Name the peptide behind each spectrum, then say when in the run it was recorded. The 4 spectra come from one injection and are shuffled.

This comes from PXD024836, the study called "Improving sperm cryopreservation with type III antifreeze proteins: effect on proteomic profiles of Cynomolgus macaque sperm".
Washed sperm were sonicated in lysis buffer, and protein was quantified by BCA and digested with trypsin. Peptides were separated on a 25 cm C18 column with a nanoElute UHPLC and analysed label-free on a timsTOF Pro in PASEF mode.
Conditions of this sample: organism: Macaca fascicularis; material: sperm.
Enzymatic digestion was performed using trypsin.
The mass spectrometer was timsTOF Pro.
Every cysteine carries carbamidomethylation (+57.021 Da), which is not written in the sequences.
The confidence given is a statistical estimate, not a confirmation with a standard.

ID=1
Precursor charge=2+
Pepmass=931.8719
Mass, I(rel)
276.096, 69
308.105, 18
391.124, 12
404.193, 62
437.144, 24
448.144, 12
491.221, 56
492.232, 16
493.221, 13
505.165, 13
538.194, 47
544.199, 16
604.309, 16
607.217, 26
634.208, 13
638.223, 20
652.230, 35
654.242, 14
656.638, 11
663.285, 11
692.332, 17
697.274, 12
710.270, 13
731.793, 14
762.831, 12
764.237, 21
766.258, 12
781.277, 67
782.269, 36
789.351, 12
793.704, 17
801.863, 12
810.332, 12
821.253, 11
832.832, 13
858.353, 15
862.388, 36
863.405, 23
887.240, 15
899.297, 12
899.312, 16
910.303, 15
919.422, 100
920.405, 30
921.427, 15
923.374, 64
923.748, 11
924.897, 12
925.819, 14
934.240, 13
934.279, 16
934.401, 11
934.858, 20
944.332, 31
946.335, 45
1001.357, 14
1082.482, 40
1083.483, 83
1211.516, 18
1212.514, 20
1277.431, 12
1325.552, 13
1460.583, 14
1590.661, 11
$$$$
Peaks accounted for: y2 276.096; b2 308.105; int CET 391.124; y3 404.193; b3 437.144; y4 491.221; int CETN 505.165; b4 538.194; y5 604.309; b5 652.230; y12++ 663.285; b6-NH3 764.237; b6 781.277; y15++ 858.353; y8 862.388; y9 919.422; prec-NH3++ 923.374; b7 944.332; b8 1001.357; y10 1082.482; y11 1211.516; y11 isotope 1212.514; y12 1325.552
Best candidate: FCETNEYGGNSLSKPC
Confidence: secure, 99%
RT (min): 20.3

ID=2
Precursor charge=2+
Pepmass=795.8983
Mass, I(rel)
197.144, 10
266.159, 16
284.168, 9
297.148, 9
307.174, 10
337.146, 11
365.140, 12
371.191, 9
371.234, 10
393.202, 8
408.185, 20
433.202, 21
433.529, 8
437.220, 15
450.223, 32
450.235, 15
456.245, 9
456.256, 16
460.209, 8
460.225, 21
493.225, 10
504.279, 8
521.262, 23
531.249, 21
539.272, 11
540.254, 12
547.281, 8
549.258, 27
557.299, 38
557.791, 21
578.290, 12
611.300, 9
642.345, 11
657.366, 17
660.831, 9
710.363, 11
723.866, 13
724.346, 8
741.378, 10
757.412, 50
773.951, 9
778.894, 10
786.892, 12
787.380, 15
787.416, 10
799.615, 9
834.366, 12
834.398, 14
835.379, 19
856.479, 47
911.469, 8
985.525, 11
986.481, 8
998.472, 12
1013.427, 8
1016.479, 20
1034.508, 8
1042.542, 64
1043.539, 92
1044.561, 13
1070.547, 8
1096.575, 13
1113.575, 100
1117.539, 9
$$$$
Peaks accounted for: y2-H2O 266.159; y2 284.168; a4 337.146; b4 365.140; int IAGE 371.191; y4 456.256; b5-H2O 460.209; b6-H2O 531.249; b6 549.258; y5 557.299; y13++ 642.345; y14++ 723.866; y7 757.412; prec-H2O++ 786.892; prec-NH3++ 787.380; b9 834.398; y8 856.479; y9 985.525; b11-H2O 1016.479; b11 1034.508; y10 1042.542; y11 1113.575; b12-H2O 1117.539
Best candidate: GSYGIAGEVTVTTAHK
Confidence: secure, 99%
RT (min): 21.4

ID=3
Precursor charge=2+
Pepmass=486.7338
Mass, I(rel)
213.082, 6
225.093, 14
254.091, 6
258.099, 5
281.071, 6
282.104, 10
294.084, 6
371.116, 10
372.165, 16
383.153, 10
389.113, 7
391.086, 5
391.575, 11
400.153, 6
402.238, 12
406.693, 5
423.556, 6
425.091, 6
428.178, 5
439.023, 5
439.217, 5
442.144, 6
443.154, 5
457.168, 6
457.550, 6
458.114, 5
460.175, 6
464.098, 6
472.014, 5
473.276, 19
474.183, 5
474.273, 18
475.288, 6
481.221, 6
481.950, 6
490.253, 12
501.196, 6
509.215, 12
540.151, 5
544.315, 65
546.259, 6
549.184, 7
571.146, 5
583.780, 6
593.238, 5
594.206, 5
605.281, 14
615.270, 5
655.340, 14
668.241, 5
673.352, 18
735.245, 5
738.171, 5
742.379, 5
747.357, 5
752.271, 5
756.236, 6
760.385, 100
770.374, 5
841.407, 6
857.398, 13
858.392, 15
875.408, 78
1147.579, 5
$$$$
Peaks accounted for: b2 213.082; b3-H2O 282.104; y3 402.238; y4 473.276; y5 544.315; y6-H2O 655.340; y6 673.352; y7-H2O 742.379; y7 760.385; y8-H2O 857.398; y8 875.408
Best candidate: PDSEAAINR
Confidence: secure, 99%
RT (min): 9.5

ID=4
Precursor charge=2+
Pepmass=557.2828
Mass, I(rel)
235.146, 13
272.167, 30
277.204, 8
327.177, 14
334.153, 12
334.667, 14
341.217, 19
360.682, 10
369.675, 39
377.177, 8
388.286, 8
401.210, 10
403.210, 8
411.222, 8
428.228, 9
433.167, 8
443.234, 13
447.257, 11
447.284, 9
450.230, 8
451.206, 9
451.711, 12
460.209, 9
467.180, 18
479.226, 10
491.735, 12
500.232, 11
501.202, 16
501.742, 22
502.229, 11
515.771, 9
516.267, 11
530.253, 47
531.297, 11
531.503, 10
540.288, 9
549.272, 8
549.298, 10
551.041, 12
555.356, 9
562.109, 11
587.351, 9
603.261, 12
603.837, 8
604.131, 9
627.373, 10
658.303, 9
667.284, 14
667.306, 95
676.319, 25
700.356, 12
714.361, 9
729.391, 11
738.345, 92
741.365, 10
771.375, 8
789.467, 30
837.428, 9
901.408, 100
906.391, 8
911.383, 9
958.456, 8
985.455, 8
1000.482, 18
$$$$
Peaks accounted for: y2 272.167; y5++ 334.153; y6++ 369.675; y3 401.210; b4 447.257; y7++ 451.206; int AHEE 467.180; y8-H2O++ 491.735; int YAHE 501.202; y4 530.253; y5 667.306; y6 738.345; y7 901.408; y8 1000.482
Best candidate: IVYAHEEPR
Confidence: secure, 99%
RT (min): 18.0